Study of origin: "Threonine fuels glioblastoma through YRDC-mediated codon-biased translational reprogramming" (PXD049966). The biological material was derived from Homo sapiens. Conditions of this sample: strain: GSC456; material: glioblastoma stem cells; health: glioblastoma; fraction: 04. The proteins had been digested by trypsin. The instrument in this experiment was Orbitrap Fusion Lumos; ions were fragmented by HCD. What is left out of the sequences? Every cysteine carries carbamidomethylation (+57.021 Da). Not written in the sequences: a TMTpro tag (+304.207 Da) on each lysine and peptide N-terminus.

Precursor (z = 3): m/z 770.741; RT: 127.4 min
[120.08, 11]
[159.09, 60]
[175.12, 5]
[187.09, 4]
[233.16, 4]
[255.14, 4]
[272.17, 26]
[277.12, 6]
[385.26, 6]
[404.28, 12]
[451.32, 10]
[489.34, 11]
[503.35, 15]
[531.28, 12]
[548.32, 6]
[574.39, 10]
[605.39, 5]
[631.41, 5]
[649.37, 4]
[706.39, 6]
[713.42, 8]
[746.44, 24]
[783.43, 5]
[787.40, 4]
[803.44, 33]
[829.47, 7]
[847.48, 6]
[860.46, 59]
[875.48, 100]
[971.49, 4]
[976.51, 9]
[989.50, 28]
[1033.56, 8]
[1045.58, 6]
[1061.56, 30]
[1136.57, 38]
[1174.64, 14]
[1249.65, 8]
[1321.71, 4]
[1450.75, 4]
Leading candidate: VVAGDEWLFEGPGTYIPR
Confidence: 99%
PTMs: only the fixed ones | Chemical formula: C102[13C]7H161N23[15N]2O30 | Theoretical neutral mass: 2309.2017 Da | Explained intensity: 86% | Bond coverage: 17 of 17 | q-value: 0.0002 | Protein's organism: Homo sapiens | Measured neutral mass: 2309.201 Da | Order not fixed by the main ion series: none
Assigned peaks:
[120.08, 11] immonium F
[159.09, 60] immonium W
[175.12, 5] y1+
[187.09, 4] n/a
[233.16, 4] n/a
[255.14, 4] y2-NH3+
[272.17, 26] y2+
[277.12, 6] internal-FE
[385.26, 6] y3+
[404.28, 12] b1+
[451.32, 10] n/a
[489.34, 11] n/a
[503.35, 15] b2+
[531.28, 12] n/a
[548.32, 6] y4+
[574.39, 10] b3+
[605.39, 5] n/a
[631.41, 5] b4+
[649.37, 4] y5+
[706.39, 6] y6+
[713.42, 8] n/a
[746.44, 24] b5+
[783.43, 5] n/a
[787.40, 4] n/a
[803.44, 33] y7+
[829.47, 7] n/a
[847.48, 6] a6+
[860.46, 59] y8+
[875.48, 100] b6+
[971.49, 4] y9-H2O+
[976.51, 9] n/a
[989.50, 28] y9+
[1033.56, 8] a7+
[1045.58, 6] n/a
[1061.56, 30] b7+
[1136.57, 38] y10+
[1174.64, 14] b8+
[1249.65, 8] y11+
[1321.71, 4] b9+
[1450.75, 4] b10+